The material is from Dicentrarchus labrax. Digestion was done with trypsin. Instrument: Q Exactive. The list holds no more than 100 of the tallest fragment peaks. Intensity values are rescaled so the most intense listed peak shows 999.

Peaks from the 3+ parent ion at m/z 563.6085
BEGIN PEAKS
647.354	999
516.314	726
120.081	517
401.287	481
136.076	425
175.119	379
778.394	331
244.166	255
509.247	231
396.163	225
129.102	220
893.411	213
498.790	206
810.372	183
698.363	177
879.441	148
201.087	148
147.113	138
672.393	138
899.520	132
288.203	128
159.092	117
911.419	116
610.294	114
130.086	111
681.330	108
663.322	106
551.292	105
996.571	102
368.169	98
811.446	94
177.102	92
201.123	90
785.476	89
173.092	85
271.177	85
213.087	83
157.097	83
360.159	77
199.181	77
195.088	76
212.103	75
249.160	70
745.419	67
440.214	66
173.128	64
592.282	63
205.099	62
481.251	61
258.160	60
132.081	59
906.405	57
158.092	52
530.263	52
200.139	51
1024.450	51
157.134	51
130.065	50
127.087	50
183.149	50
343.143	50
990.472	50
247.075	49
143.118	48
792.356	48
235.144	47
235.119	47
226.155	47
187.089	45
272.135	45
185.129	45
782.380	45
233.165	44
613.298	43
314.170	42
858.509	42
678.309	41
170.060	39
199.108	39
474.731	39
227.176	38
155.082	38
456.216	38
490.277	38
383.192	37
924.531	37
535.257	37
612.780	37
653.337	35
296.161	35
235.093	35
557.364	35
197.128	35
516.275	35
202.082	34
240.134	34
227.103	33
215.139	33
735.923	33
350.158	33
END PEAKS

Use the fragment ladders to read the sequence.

The uncharged mass of the precursor at m/z 563.6085 (3+) is 1687.804 Da.

The y ladder begins at 19.018 (water plus a proton) and is read from the C-terminus:
y1 175.119: +156.101 = R
y2 288.203: +113.084 = L/I
y3 401.287: +113.084 = L/I
y4 516.314: +115.027 = D
y5 647.354: +131.040 = M
y6 778.394: +131.040 = M
y7 879.441: +101.047 = T
What is left from the last y ion to MH+: 809.37 = a gap, not read here

The b series goes from the N-terminus, and its starting value is a proton (1.007):
b2 202.082: +201.075 = a gap (could be N + S, in either order)
b4 396.163: +194.081 = a gap (could be G + H, in either order)
b5 509.247: +113.084 = L/I
b6 610.294: +101.047 = T
b7 681.330: +71.036 = A
b8 810.372: +129.042 = E
b9 911.419: +101.047 = T

These steps get as far as <gap 201.075><gap 194.081>LTAETMMDLLR, leaving the gaps open. I and L are not distinguished.

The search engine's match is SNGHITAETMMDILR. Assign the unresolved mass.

SN weighs 201.075, for the gap of 201.075.
GH weighs 194.080, for the gap of 194.081.
Calculated mass 1687.802 Da; observed 1687.804 Da.

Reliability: 0.99
Identified fragments:
155.082: int. TA-H2O
158.092: y1-NH3
173.092: int. TA
175.119: y1
195.088: int. GH
197.128: int. IT-H2O
199.181: int. IL-CO
201.087: int. AE
202.082: b2
215.139: int. IT
227.176: int. IL
247.075: int. MD
271.177: y2-NH3
288.203: y2
360.159: int. MDI
368.169: a4
396.163: b4
401.287: y3
456.216: b9++
481.251: a5
509.247: b5
516.314: y4
592.282: b6-H2O
610.294: b6
647.354: y5
653.337: a7
663.322: b7-H2O
681.330: b7
778.394: y6
782.380: a8
792.356: b8-H2O
810.372: b8
879.441: y7
893.411: b9-H2O
911.419: b9
990.472: y8-H2O
1024.450: b10-H2O